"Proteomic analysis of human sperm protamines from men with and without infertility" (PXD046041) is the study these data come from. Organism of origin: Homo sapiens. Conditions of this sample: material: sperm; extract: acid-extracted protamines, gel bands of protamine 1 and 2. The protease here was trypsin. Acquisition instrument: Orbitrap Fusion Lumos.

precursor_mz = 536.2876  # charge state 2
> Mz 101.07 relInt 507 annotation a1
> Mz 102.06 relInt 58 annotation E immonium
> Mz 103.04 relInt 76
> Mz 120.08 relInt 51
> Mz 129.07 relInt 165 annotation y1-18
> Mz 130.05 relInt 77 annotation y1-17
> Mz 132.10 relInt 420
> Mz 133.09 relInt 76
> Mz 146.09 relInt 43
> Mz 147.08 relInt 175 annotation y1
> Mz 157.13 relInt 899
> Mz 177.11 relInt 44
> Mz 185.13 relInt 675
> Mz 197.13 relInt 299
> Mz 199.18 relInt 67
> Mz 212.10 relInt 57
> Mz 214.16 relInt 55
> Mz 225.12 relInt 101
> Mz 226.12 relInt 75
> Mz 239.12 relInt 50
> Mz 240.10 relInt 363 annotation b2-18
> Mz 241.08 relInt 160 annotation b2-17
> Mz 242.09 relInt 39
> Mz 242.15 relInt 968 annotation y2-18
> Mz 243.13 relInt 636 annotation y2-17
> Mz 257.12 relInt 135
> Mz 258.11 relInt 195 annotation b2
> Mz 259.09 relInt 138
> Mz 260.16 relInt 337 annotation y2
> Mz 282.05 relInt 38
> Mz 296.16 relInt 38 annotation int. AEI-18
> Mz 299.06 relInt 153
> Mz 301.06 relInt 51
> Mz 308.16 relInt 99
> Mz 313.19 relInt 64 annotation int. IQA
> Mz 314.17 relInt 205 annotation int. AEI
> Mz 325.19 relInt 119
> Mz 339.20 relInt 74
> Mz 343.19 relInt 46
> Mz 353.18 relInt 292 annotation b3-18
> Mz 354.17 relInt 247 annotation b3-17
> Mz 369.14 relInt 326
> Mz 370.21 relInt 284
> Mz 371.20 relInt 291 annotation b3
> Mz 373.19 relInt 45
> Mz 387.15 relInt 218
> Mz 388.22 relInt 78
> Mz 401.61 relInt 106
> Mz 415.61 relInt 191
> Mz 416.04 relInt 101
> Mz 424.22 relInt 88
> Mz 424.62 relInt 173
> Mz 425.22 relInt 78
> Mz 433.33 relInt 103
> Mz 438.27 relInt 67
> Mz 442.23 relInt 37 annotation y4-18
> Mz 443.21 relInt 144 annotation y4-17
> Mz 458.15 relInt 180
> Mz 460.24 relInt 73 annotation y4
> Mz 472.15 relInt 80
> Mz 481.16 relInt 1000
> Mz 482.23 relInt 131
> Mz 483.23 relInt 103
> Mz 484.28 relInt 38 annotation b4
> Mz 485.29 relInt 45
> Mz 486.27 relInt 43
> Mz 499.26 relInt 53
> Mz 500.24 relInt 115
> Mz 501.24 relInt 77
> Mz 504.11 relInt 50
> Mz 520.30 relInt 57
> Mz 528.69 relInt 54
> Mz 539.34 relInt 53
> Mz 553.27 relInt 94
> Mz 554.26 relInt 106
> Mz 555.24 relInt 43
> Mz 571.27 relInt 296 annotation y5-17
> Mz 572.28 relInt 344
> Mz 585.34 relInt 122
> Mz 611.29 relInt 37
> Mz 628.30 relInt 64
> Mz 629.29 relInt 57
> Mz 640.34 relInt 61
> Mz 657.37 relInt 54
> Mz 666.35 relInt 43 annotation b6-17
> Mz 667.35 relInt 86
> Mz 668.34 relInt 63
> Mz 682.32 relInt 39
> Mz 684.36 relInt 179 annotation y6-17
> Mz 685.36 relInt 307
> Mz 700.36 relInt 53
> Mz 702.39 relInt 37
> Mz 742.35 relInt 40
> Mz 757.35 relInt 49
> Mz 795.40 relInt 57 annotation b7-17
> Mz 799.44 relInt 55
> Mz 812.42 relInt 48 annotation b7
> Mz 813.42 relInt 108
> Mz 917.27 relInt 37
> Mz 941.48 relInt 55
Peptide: QELIQAEIQ
Estimated confidence: confident
Lower-ranked matches: none in contention
Chemical formula: C46H78N12O17
Precursor mass error: -0.1 ppm
Share of listed intensity explained: 37%
Bonds covered: 6 of 8
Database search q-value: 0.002
Cleavage: one end was not made by the enzyme
Order not shown by the fragments: Q1-E2, A6-E7